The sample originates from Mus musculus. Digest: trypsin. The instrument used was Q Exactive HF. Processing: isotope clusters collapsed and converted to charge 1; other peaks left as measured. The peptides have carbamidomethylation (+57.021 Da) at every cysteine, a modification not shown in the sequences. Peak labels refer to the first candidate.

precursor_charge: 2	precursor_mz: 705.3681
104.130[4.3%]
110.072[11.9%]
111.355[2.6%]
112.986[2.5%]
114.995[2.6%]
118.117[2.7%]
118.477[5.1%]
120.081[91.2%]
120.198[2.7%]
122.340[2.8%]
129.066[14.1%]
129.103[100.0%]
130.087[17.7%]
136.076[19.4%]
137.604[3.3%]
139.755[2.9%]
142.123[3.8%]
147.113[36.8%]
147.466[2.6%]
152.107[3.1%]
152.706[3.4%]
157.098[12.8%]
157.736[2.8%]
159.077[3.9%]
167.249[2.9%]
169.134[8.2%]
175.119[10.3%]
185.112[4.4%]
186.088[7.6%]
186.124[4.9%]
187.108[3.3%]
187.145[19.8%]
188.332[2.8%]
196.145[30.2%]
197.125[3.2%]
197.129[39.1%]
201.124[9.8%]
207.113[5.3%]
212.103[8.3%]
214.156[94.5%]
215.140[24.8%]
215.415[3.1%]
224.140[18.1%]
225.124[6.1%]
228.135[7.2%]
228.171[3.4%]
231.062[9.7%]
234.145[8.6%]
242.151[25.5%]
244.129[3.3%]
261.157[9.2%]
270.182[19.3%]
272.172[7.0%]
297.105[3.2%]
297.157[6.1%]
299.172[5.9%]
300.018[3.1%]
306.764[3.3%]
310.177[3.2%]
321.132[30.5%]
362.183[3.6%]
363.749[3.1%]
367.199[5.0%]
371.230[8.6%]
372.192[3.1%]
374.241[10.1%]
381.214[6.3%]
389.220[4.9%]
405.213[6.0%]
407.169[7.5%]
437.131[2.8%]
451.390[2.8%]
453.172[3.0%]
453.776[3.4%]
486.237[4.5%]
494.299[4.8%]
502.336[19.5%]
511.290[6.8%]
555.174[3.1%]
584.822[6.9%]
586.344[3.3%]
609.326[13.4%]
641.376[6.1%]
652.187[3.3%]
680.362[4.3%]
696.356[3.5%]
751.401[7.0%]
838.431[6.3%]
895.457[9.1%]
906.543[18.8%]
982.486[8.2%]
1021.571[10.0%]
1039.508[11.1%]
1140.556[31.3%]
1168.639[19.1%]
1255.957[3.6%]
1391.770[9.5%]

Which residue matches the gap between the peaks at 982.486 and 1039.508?
Observed 57.022, residue mass 57.021, matched to glycine (G).

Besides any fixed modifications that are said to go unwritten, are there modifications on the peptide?
No, there is none to report.

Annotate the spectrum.
147.113 is y1, 234.145 is y2, 381.214 is y3, 494.299 is y4, 609.326 is y5, 680.362 is y6, 751.401 is y7, 838.431 is y8, 895.457 is y9, 982.486 is y10, 1039.508 is y11, 1140.556 is y12, 157.098 is b2, 270.182 is b3, 371.230 is b4, 130.087 is y1-NH3, 367.199 is y7-H2O^2, 129.103 is a2, 120.081 is immonium F

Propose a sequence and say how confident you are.
  GVITGSGSAADLFSK	0.99